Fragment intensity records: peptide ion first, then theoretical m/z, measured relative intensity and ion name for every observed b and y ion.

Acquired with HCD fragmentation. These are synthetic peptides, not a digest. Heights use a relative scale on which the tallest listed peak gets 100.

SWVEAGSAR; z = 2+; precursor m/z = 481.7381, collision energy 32
(689.358 100) (y7)
(274.119 76) (b2)
(590.289 75) (y6)
(461.247 42) (y5)
(390.210 17) (y4)
(373.187 7) (b3)
(175.119 6) (y1)
(573.267 3) (b5)
(333.188 2) (y3)
(502.230 1) (b4)
(345.182 1) (y7^2)
(875.437 1) (y8)

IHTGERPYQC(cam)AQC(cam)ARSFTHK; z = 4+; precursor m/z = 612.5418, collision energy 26
(733.006 100) (y18^3)
(251.150 48) (b2)
(699.323 14) (y17^3)
(147.113 10) (y1)
(585.268 9) (y14^3)
(778.692 6) (y19^3)
(352.198 5) (b3)
(603.296 5) (y10^2)
(721.336 5) (b12^2)
(767.685 4) (b19^3)
(1082.494 4) (b18^2)
(721.999 3) (b18^3)
(538.262 2) (b5)

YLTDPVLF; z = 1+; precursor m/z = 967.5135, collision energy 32
(475.292 100) (y4)
(277.155 92) (b2)
(279.170 84) (y2)
(493.229 64) (b4)
(689.350 63) (b6)
(590.282 42) (b5)
(378.202 18) (b3)
(802.435 17) (b7)

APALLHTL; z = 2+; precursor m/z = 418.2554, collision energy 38
(169.097 100) (b2)
(370.208 78) (y3)
(233.150 32) (y2)
(667.414 21) (y6)
(483.293 16) (y4)
(240.134 11) (b3)
(596.377 10) (y5)
(132.102 9) (y1)
(382.737 9) (y7^2)
(764.466 1) (y7)
(302.184 1) (b6^2)

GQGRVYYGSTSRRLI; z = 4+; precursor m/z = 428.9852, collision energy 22
(509.951 100) (y13^3)
(526.796 23) (y9^2)
(445.264 20) (y8^2)
(557.388 8) (y4)
(186.087 5) (b2)
(608.328 5) (y10^2)
(416.754 2) (y7^2)
(552.637 2) (y14^3)
(331.174 1) (b6^2)
(661.342 1) (b6)
(351.533 1) (y9^3)
(490.944 1) (y12^3)
(498.278 1) (b5)
(399.210 1) (b4)
(405.888 1) (y10^3)
(412.706 1) (b7^2)
(657.862 1) (y11^2)
(249.643 1) (b5^2)
(132.102 1) (y1)

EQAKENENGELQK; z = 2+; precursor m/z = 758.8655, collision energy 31
(1060.491 100) (y9)
(630.315 60) (y11^2)
(147.113 59) (y1)
(1188.585 58) (y10)
(931.448 54) (y8)
(594.796 42) (y10^2)
(258.108 40) (b2)
(1259.623 39) (y11)
(574.320 36) (y5)

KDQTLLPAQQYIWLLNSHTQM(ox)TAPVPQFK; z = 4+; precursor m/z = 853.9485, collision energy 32
(519.293 100) (y4)
(699.404 54) (b6)
(715.414 34) (y6)
(1007.514 21) (y17^2)
(857.933 21) (y15^2)
(905.464 19) (y23^3)
(914.475 18) (y16^2)
(294.181 16) (y2)
(867.493 15) (b8)
(586.320 15) (b5)
(562.309 13) (b10^2)
(1123.611 11) (b10)
(643.841 10) (b11^2)
(801.391 10) (y14^2)
(1034.534 9) (y9)
(147.113 9) (y1)
(849.434 9) (y21^3)
(995.552 8) (b9)
(744.369 7) (y13^2)
(1286.674 7) (b11)
(786.451 5) (y7)
(1064.056 5) (y18^2)
(1145.588 5) (y19^2)
(700.853 4) (y12^2)
(422.240 4) (y3)
(1095.564 4) (y28^3)
(244.129 4) (b2)
(498.280 3) (b9^2)
(473.235 3) (b4)
(358.211 3) (y6^2)
(372.188 3) (b3)
(618.361 3) (y5)
(398.732 2) (b7^2)

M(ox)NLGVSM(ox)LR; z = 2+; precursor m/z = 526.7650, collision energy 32
(678.360 100) (y6)
(262.086 59) (b2)
(522.270 40) (y4)
(375.170 34) (b3)
(791.444 31) (y7)
(621.339 17) (y5)
(311.173 14) (y5^2)
(905.487 8) (y8)
(175.119 6) (y1)
(435.238 5) (y3)
(288.203 4) (y2)
(432.191 3) (b4)
(531.260 1) (b5)
(396.226 1) (y7^2)

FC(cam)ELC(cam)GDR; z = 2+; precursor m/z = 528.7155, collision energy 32
(749.325 100) (y6)
(620.282 51) (y5)
(909.355 42) (y7)
(507.198 38) (y4)
(308.106 24) (b2)
(175.119 16) (y1)
(347.167 13) (y3)
(437.149 11) (b3)
(455.181 11) (y7^2)
(550.233 1) (b4)
(290.146 1) (y2)
(310.645 1) (y5^2)
(375.166 1) (y6^2)
(254.103 1) (y4^2)

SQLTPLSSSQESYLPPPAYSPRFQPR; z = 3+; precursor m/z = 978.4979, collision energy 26
(1252.632 100) (y22^2)
(706.875 49) (y12^2)
(216.098 26) (b2)
(1303.156 22) (y23^2)
(1359.698 18) (y24^2)
(1147.564 13) (y20^2)
(329.182 13) (b3)
(1104.048 12) (y19^2)
(430.230 11) (b4)
(658.349 8) (y11^2)
(1060.532 7) (y18^2)
(888.465 7) (y15^2)
(952.986 4) (y16^2)
(763.417 3) (y13^2)
(609.823 2) (y10^2)

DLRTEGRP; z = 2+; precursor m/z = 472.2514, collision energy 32
(414.738 100) (y7^2)
(329.193 7) (y3)
(116.071 6) (y1)
(559.283 5) (y5)
(615.310 3) (b5)
(385.219 3) (b3)
(229.118 2) (b2)
(458.236 2) (y4)
(358.196 2) (y6^2)
(672.331 1) (b6)
(486.267 1) (b4)
(272.172 1) (y2)

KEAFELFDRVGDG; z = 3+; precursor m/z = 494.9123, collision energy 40
(618.284 100) (y6)
(765.353 97) (y7)
(503.257 42) (y5)
(605.293 39) (b5)
(476.250 30) (b4)
(258.145 18) (b2)
(329.182 16) (b3)
(191.066 12) (y2)
(718.377 12) (b6)
(878.437 11) (y8)
(347.156 5) (y4)
(248.088 4) (y3)
(568.790 2) (b9^2)